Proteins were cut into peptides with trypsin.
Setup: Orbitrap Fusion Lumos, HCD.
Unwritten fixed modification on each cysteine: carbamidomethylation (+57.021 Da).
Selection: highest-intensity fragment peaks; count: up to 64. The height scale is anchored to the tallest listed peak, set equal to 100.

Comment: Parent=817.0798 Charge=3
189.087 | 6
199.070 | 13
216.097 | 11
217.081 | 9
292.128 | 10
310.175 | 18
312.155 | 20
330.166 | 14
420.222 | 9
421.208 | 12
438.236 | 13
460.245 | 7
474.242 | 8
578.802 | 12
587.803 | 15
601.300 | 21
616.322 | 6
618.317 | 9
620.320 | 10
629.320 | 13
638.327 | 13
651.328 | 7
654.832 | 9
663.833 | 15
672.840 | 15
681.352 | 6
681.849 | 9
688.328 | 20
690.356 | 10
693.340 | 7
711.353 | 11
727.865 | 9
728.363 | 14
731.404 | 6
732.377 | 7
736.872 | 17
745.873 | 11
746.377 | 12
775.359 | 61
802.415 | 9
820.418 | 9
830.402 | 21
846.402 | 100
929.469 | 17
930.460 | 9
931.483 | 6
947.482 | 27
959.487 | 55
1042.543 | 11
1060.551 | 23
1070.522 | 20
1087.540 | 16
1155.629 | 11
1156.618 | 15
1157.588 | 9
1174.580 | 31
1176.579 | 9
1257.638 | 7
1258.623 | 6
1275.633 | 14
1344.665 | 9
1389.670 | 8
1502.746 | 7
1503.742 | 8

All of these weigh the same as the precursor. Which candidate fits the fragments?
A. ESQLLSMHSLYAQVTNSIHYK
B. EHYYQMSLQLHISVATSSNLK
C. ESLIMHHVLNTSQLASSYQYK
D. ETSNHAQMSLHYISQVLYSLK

Option C: ESLIMHHVLNTSQLASSYQYK. Matched b and y ions per candidate: 3 for A, 1 for B, 24 for C and 0 for D.

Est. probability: 0.99
Assigned peaks: y2+ +YK (310.175) | y3+ +Q (438.236) | y4+ +Y (601.300) | y5+ +S (688.328) | y6+ +S (775.359) | y7+ +A (846.402) | y8+ +L (959.487) | y9+ +Q (1087.540) | y10+ +S (1174.580) | y12+ +NT (1389.670) | y13+ +L (1502.746) | b2+ +ES (217.081) | b3+ +L (330.166) | b6+ +IMH (711.353) | b8+ +HV (947.482) | b8++ (474.242) | b9+ +L (1060.551) | b10++ +N (587.803) | b11+ +T (1275.633) | b11++ (638.327) | b12++ +S (681.849) | b13++ +Q (745.873) | b14++ +L (802.415) | b19++ (1070.522) | y3-H2O+ (420.222) | y3-NH3+ (421.208) | b2-H2O+ (199.070) | b3-H2O+ (312.155) | b6-H2O+ (693.340) | b7-H2O+ (830.402) | b8-H2O+ (929.469) | b9-H2O+ (1042.543) | b10-NH3+ (1157.588) | b10-H2O++ (578.802) | b11-H2O+ (1257.638) | b11-NH3+ (1258.623) | b11-H2O++ (629.320) | b12-H2O+ (1344.665) | b12-H2O++ (672.840) | b13-H2O++ (736.872) | a2+ (189.087) | int. NT (216.097) | int. YQ (292.128) | b13++ 13C (746.377) | y13+ 13C (1503.742)